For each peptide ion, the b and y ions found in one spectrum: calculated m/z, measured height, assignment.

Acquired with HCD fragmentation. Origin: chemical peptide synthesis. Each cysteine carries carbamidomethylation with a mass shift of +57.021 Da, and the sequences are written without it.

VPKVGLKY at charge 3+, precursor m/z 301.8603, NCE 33
182.081 ... 679 <y1>, 310.176 ... 999 <y2>, 325.223 ... 410 <b3>, 354.226 ... 110 <y6^2>, 402.753 ... 190 <y7^2>, 423.260 ... 90 <y3>, 480.282 ... 410 <y4>, 579.350 ... 509 <y5>, 707.445 ... 509 <y6>

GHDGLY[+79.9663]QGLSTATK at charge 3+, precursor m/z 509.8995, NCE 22
147.113 ... 70 <y1>, 195.088 ... 20 <b2>, 248.160 ... 80 <y2>, 254.142 ... 20 <y5^2>, 310.115 ... 20 <b3>, 310.684 ... 50 <y6^2>, 319.198 ... 60 <y3>, 339.195 ... 30 <y7^2>, 362.129 ... 200 <b6^2>, 367.136 ... 20 <b4>,
403.224 ... 120 <y8^2>, 420.245 ... 140 <y4>, 426.158 ... 250 <b7^2>, 454.669 ... 260 <b8^2>, 480.220 ... 420 <b5>, 507.277 ... 999 <y5>, 511.211 ... 130 <b9^2>, 524.739 ... 20 <y9^2>, 554.727 ... 40 <b10^2>, 620.361 ... 260 <y6>,
667.305 ... 20 <y12^2>, 677.383 ... 979 <y7>, 691.293 ... 20 <b13^2>, 723.250 ... 480 <b6>, 805.441 ... 110 <y8>, 851.308 ... 80 <b7>, 908.330 ... 400 <b8>, 1021.414 ... 20 <b9>, 1048.471 ... 10 <y9>

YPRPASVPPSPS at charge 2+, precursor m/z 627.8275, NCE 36
203.103 ... 999 <y2>, 261.123 ... 10 <b2>, 290.135 ... 40 <y3>, 336.677 ... 10 <b6^2>, 386.211 ... 10 <b7^2>, 387.187 ... 90 <y4>, 417.224 ... 90 <b3>, 434.737 ... 50 <b8^2>, 483.264 ... 10 <b9^2>, 484.240 ... 609 <y5>,
514.277 ... 10 <b4>, 526.780 ... 10 <b10^2>, 672.346 ... 200 <b6>, 771.415 ... 819 <b7>, 868.468 ... 40 <b8>, 994.532 ... 30 <y10>, 1052.552 ... 320 <b10>

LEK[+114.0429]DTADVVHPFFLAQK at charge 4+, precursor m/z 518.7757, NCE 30
147.113 ... 170 <y1>, 243.134 ... 250 <b2>, 275.171 ... 90 <y2>, 300.653 ... 30 <b4^2>, 346.208 ... 170 <y3>, 351.177 ... 40 <b5^2>, 386.695 ... 50 <b6^2>, 425.745 ... 210 <y7^2>, 459.293 ... 90 <y4>, 485.272 ... 130 <b3>,
494.274 ... 340 <y8^2>, 543.277 ... 40 <b9^2>, 543.808 ... 170 <y9^2>, 593.343 ... 170 <y10^2>, 600.299 ... 90 <b4>, 606.361 ... 150 <y5>, 610.656 ... 100 <y15^3>, 650.856 ... 999 <y11^2>, 686.375 ... 300 <y12^2>, 701.346 ... 100 <b5>,
736.898 ... 100 <y13^2>, 753.429 ... 110 <y6>, 794.412 ... 140 <y14^2>, 807.402 ... 30 <b13^2>, 850.482 ... 959 <y7>, 887.411 ... 50 <b7>, 987.541 ... 150 <y8>, 1086.609 ... 40 <y9>

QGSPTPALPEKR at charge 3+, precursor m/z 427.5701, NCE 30
175.119 ... 100 <y1>, 186.087 ... 40 <b2>, 265.158 ... 360 <y4^2>, 273.119 ... 30 <b3>, 303.214 ... 220 <y2>, 321.700 ... 50 <y5^2>, 357.219 ... 20 <y6^2>, 405.745 ... 539 <y7^2>, 432.257 ... 70 <y3>, 456.269 ... 100 <y8^2>,
471.220 ... 50 <b5>, 504.795 ... 40 <y9^2>, 529.309 ... 999 <y4>, 548.311 ... 20 <y10^2>, 639.310 ... 70 <b7>, 642.393 ... 180 <y5>, 713.430 ... 140 <y6>, 810.483 ... 270 <y7>, 911.531 ... 20 <y8>

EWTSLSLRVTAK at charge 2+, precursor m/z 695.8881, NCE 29
147.113 ... 270 <y1>, 218.150 ... 260 <y2>, 316.129 ... 380 <b2>, 319.198 ... 170 <y3>, 417.177 ... 50 <b3>, 418.266 ... 50 <y4>, 487.803 ... 80 <y9^2>, 538.327 ... 350 <y10^2>, 574.367 ... 180 <y5>, 631.367 ... 260 <y11^2>,
774.483 ... 649 <y7>, 887.567 ... 300 <y8>, 973.510 ... 40 <b8>, 974.599 ... 699 <y9>, 1072.579 ... 50 <b9>, 1075.647 ... 999 <y10>, 1173.626 ... 60 <b10>, 1244.663 ... 170 <b11>

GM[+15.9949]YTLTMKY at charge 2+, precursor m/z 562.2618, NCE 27
182.081 ... 250 <y1>, 205.064 ... 839 <b2>, 310.176 ... 440 <y2>, 368.127 ... 150 <b3>, 441.217 ... 200 <y3>, 460.233 ... 30 <y7^2>, 469.175 ... 110 <b4>, 471.725 ... 20 <b8^2>, 533.751 ... 70 <y8^2>, 542.264 ... 410 <y4>,
655.348 ... 280 <y5>, 683.307 ... 40 <b6>, 756.396 ... 450 <y6>, 814.347 ... 40 <b7>, 919.459 ... 999 <y7>, 942.442 ... 20 <b8>

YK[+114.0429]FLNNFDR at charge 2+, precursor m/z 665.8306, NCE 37
175.119 ... 250 <y1>, 290.146 ... 40 <y2>, 406.208 ... 50 <b2>, 437.214 ... 50 <y3>, 551.257 ... 100 <y4>, 553.277 ... 50 <b3>, 584.299 ... 20 <y8^2>, 665.300 ... 260 <y5>, 778.384 ... 380 <y6>, 925.453 ... 999 <y7>,
1167.591 ... 70 <y8>

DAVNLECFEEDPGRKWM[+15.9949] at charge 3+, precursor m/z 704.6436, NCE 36
166.053 ... 110 <y1>, 187.071 ... 829 <b2>, 286.140 ... 260 <b3>, 352.133 ... 100 <y2>, 395.705 ... 460 <y6^2>, 400.183 ... 110 <b4>, 453.219 ... 20 <y7^2>, 480.228 ... 60 <y3>, 513.267 ... 60 <b5>, 517.740 ... 30 <y8^2>,
582.261 ... 60 <y9^2>, 636.329 ... 10 <y4>, 655.795 ... 80 <y10^2>, 693.350 ... 40 <y5>, 735.811 ... 190 <y11^2>, 790.403 ... 999 <y6>, 800.332 ... 160 <y12^2>, 856.874 ... 70 <y13^2>, 905.430 ... 110 <y7>, 913.895 ... 100 <y14^2>,
1034.472 ... 80 <y8>, 1163.515 ... 70 <y9>, 1310.583 ... 30 <y10>